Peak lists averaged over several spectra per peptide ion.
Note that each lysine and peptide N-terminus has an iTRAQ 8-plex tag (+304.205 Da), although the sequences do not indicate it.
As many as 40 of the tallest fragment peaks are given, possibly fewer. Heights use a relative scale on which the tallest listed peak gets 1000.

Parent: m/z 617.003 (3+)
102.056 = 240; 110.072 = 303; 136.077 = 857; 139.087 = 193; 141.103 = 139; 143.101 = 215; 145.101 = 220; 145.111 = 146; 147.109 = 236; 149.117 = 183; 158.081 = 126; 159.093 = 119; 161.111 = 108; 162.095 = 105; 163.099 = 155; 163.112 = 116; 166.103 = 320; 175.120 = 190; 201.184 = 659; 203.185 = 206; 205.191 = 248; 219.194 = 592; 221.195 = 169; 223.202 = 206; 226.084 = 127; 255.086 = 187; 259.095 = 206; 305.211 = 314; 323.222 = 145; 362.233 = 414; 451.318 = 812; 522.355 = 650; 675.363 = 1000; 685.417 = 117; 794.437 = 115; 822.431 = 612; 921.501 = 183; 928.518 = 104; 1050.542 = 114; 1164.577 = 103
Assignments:
* 675.363 = b4
* 136.077 = imm. Y
* 451.318 = y1
* 522.355 = y2
* 822.431 = b5
* 362.233 = b1
* 305.211 = intact tag
* 102.056 = imm. E
* 921.501 = b6
* 685.417 = y3
* 794.437 = a5
* 1050.542 = b7
* 1164.577 = b8
Best hit: GPTDFVENYAK, firm
Modifications: only the fixed ones
Explained intensity: 49%
From protein: Thymidine phosphorylase (deoA, P07650)
Organism: Escherichia coli

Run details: Sample from Escherichia coli. Fragmented by HCD.